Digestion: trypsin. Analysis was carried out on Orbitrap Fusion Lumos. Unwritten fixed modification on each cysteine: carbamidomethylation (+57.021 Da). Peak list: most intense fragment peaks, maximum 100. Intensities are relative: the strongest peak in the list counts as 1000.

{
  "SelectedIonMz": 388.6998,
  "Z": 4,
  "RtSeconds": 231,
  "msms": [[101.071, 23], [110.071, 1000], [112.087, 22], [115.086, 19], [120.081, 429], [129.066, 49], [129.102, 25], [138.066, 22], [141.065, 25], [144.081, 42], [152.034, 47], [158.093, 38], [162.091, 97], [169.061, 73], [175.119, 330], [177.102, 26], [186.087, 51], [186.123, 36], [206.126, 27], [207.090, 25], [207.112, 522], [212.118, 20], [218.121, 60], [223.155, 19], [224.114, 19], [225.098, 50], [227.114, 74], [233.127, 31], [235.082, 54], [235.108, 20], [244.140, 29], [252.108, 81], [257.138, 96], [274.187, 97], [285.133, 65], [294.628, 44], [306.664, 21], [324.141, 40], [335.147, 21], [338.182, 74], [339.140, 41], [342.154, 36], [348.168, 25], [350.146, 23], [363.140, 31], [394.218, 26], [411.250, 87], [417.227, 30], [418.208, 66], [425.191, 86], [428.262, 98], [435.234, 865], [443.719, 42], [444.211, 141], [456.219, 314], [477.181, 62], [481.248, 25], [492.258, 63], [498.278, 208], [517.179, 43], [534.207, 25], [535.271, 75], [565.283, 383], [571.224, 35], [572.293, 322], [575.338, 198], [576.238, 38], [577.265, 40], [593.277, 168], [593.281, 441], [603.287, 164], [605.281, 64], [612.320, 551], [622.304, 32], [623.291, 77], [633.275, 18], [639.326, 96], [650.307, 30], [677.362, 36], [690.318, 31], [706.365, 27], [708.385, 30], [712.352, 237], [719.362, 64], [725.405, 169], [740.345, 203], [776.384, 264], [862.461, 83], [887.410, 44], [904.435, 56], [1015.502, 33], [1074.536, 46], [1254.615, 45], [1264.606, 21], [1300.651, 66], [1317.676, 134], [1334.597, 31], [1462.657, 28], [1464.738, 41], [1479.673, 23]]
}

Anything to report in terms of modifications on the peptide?
The answer is no.

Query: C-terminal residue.
The residue is arginine (R).

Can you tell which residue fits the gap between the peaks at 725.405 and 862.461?
Between the peaks lies a gap of 137.056, matching histidine (H), for which the residue mass is 137.059.

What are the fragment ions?
175.119 (y1+ +R) | 274.187 (y2+ +V) | 411.250 (y3+ +H) | 206.126 (y3++) | 498.278 (y4+ +S) | 612.320 (y5+ +N) | 306.664 (y5++) | 725.405 (y6+ +L) | 862.461 (y7+ +H) | 1074.536 (y9+ +PD) | 1317.676 (y11+ +SR) | 1464.738 (y12+ +F) | 235.108 (b2+ +SF) | 690.318 (b6+) | 158.093 (y1-NH3+) | 394.218 (y3-NH3+) | 481.248 (y4-NH3+) | 1300.651 (y11-NH3+) | 207.112 (a2+) | 339.140 (NSH internal) | 350.146 (PDH internal) | 456.219 (SRPD internal) | 110.071 (immonium H) | 112.087 (immonium R-NH3) | 120.081 (immonium F)

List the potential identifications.
SFSRPDHLNSHVR
How sure: near certain
Alternatives: n/a

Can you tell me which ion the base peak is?
The signal at m/z 110.071 corresponds to immonium H, namely the immonium ion of histidine.

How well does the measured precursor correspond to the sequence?
The error is -0.1 ppm, given a calculated m/z of 388.6998.

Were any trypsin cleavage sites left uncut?
The peptide contains none.